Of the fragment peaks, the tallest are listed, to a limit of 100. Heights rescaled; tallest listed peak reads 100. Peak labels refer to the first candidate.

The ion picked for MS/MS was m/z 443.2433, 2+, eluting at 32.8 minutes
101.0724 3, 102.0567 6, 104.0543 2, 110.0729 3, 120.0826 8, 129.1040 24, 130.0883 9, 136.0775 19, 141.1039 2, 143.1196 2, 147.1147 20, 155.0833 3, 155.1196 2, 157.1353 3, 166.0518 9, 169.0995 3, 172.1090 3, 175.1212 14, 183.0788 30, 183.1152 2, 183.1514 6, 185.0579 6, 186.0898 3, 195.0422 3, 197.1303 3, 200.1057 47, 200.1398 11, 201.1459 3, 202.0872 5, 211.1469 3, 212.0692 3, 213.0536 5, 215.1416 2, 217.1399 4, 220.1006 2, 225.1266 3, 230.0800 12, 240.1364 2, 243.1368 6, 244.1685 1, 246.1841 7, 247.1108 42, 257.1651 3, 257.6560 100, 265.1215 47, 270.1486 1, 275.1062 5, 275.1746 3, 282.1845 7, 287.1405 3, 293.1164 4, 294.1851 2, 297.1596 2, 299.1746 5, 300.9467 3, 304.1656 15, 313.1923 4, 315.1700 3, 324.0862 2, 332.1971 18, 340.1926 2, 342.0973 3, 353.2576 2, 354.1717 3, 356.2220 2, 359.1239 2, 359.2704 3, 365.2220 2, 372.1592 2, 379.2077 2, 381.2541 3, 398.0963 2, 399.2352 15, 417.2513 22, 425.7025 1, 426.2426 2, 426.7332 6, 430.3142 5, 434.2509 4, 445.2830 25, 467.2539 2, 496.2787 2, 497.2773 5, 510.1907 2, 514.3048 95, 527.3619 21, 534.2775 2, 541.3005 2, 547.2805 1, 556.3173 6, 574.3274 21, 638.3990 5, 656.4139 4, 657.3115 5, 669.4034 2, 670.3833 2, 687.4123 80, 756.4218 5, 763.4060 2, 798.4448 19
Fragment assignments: 147.1147 = y(1) +K | 246.1841 = y(2) +V | 359.2704 = y(3) +L | 527.3619 = y(5) +PA | 230.0800 = b(2) +DN | 359.1239 = b(3) +E | 129.1040 = y(1)-H2O | 130.0883 = y(1)-NH3 | 638.3990 = y(6)-H2O | 212.0692 = b(2)-H2O | 213.0536 = b(2)-NH3 | 342.0973 = b(3)-NH3 | 510.1907 = b(5)-NH3 | 202.0872 = a(2) | 102.0567 = imm E
Peptide call: DNEPALVK
Match probability: 0.90
Alternative assignments: none close
Error: +13.2 ppm
Bond coverage: 5 of 7
Neutral mass: 884.472 Da
Order taken from the database: D1-N2, P4-A5

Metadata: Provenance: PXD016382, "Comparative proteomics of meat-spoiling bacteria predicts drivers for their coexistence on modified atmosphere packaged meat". Recorded for this sample: material: bacterial cells; medium: meat simulation medium; time: exponential growth phase. Digestion was done with trypsin. Setup: Q Exactive HF-X, HCD.